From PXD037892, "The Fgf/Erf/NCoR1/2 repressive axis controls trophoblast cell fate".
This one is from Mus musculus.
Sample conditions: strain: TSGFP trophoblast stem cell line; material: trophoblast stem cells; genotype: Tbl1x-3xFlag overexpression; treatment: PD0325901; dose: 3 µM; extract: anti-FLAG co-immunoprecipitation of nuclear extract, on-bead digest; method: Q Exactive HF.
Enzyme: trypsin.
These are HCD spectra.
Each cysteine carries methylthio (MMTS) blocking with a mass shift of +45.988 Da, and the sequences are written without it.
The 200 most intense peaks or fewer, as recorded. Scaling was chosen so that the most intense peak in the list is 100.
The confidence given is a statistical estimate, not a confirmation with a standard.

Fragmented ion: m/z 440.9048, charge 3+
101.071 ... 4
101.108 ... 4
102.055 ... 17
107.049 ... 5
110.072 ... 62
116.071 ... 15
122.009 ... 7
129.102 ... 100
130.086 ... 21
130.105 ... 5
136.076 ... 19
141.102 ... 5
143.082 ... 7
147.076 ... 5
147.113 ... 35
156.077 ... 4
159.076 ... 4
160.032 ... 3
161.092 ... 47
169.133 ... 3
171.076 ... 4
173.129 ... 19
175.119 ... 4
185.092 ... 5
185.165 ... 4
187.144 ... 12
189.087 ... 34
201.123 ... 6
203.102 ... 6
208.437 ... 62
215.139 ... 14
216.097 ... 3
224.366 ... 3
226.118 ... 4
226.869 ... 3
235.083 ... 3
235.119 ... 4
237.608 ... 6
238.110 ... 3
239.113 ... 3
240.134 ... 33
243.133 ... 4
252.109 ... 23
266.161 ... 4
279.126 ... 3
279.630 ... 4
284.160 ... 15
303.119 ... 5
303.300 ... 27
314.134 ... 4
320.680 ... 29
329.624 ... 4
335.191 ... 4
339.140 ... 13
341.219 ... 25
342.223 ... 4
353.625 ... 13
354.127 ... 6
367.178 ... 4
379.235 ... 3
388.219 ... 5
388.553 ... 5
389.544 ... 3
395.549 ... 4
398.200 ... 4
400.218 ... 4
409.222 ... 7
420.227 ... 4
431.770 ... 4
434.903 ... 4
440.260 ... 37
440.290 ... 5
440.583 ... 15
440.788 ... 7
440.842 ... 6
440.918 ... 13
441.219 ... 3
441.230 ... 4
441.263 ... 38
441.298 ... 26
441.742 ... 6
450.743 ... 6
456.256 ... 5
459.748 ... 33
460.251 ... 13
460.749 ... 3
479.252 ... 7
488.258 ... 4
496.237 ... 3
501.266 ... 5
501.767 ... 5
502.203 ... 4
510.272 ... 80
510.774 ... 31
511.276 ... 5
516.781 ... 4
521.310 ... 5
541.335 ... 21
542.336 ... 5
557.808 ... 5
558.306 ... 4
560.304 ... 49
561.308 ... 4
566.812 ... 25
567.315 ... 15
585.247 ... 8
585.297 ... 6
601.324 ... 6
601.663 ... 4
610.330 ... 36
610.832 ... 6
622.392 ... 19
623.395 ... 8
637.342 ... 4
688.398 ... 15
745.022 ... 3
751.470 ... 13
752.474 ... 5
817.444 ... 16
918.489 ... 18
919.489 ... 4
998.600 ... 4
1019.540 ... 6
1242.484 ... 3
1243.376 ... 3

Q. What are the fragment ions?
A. 147.113 [y1 +K], 335.191 [y3 +ST], 560.304 [y5 +PQ], 688.398 [y6 +K], 817.444 [y7 +E], 409.222 [y7++], 918.489 [y8 +T], 459.748 [y8++], 1019.540 [y9 +T], 510.272 [y9++], 566.812 [y10++ +L], 610.330 [y11++ +S], 189.087 [b2 +TS], 129.102 [y1-H2O], 130.086 [y1-NH3], 116.071 [y2-NH3++], 400.218 [y7-H2O++], 450.743 [y8-H2O++], 501.266 [y9-H2O++], 557.808 [y10-H2O++], 601.324 [y11-H2O++], 171.076 [b2-H2O], 284.160 [b3-H2O], 161.092 [a2], 434.903 [precursor-H2O+++], 101.071 [immonium Q], 101.108 [immonium K], 102.055 [immonium E], 130.105 [y1-H2O iso1], 460.251 [y8++ iso1], 460.749 [y8++ iso2], 501.767 [y9-H2O++ iso1], 510.774 [y9++ iso1], 511.276 [y9++ iso2], 558.306 [y10-H2O++ iso1], 561.308 [y5 iso1], 567.315 [y10++ iso1], 610.832 [y11++ iso1], 919.489 [y8 iso1]

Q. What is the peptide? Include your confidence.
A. TSLTTEKPQSTK 0.99

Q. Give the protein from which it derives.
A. ATPase family AAA domain-containing protein 5 (Atad5, Q4QY64), residues 69 to 80.

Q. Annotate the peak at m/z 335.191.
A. m/z: 335.191 | Ion: y3 | Description: the last 3 residues (STK), charge 1+

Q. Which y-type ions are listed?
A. y1, y3, y5, y6, y7, y8, y9, y10 and y11.

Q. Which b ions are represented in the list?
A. b2.